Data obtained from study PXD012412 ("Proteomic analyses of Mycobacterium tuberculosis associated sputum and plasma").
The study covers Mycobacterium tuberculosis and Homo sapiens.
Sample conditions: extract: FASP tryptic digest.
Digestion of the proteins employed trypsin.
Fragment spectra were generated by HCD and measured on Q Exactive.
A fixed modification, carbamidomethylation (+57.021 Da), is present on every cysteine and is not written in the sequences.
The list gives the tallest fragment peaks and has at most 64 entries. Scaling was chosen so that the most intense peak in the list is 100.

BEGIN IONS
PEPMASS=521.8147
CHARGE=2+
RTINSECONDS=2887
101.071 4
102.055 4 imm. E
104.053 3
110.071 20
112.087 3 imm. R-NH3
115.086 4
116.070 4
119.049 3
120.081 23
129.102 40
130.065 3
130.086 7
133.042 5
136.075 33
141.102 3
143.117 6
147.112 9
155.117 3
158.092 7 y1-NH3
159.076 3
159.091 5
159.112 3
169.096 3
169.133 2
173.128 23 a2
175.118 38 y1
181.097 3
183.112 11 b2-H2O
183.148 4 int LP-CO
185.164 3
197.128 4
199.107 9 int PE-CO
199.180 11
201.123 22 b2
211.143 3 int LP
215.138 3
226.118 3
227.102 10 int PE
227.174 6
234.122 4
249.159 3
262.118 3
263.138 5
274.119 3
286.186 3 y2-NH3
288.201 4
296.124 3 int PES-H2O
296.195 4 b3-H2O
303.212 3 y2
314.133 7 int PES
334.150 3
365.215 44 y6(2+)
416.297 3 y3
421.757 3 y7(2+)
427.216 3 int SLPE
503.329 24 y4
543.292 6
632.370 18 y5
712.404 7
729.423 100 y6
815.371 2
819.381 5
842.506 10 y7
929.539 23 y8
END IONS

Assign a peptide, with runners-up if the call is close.
- ISLPESLKR, 99%